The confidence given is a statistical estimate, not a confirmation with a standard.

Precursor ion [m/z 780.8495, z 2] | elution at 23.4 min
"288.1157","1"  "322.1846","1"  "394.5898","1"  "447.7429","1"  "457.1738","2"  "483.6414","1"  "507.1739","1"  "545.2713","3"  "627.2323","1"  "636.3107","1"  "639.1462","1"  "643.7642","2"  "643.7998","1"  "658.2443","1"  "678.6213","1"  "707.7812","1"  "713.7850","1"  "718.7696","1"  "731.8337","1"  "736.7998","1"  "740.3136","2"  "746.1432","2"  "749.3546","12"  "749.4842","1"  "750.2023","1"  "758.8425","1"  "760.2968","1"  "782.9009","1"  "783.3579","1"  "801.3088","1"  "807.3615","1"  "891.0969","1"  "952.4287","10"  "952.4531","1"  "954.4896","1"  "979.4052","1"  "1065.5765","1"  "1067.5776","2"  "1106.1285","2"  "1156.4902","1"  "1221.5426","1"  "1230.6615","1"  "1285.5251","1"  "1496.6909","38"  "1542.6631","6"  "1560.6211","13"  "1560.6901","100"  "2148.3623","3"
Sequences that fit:
1. KFEGM(+15.99)PNC(+57.02)TSAFR (probable, 90%)
Modifications: oxidation on M5 and carbamidomethylation on C8 | Theoretical neutral mass: 1559.6861 Da | Precursor error: -1.0 ppm
Labelled peaks:
"288.1157","1"(unassigned)  "322.1846","1"(y2)  "394.5898","1"(unassigned)  "447.7429","1"(unassigned)  "457.1738","2"(unassigned)  "483.6414","1"(unassigned)  "507.1739","1"(unassigned)  "545.2713","3"(b5-CH4SO)  "627.2323","1"(unassigned)  "636.3107","1"(unassigned)  "639.1462","1"(unassigned)  "643.7642","2"(unassigned)  "643.7998","1"(unassigned)  "658.2443","1"(unassigned)  "678.6213","1"(unassigned)  "707.7812","1"(unassigned)  "713.7850","1"(unassigned)  "718.7696","1"(unassigned)  "731.8337","1"(unassigned)  "736.7998","1"(unassigned)  "740.3136","2"(unassigned)  "746.1432","2"(unassigned)  "749.3546","12"(unassigned)  "749.4842","1"(unassigned)  "750.2023","1"(unassigned)  "758.8425","1"(unassigned)  "760.2968","1"(unassigned)  "782.9009","1"(unassigned)  "783.3579","1"(unassigned)  "801.3088","1"(unassigned)  "807.3615","1"(unassigned)  "891.0969","1"(unassigned)  "952.4287","10"(y8)  "952.4531","1"(unassigned)  "954.4896","1"(unassigned)  "979.4052","1"(unassigned)  "1065.5765","1"(unassigned)  "1067.5776","2"(unassigned)  "1106.1285","2"(unassigned)  "1156.4902","1"(y10)  "1221.5426","1"(unassigned)  "1230.6615","1"(unassigned)  "1285.5251","1"(y11)  "1496.6909","38"(unassigned)  "1542.6631","6"(unassigned)  "1560.6211","13"(unassigned)  "1560.6901","100"(prec)  "2148.3623","3"(unassigned)

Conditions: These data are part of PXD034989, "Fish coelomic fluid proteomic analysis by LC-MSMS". Protease: trypsin. Data acquired on timsTOF Pro.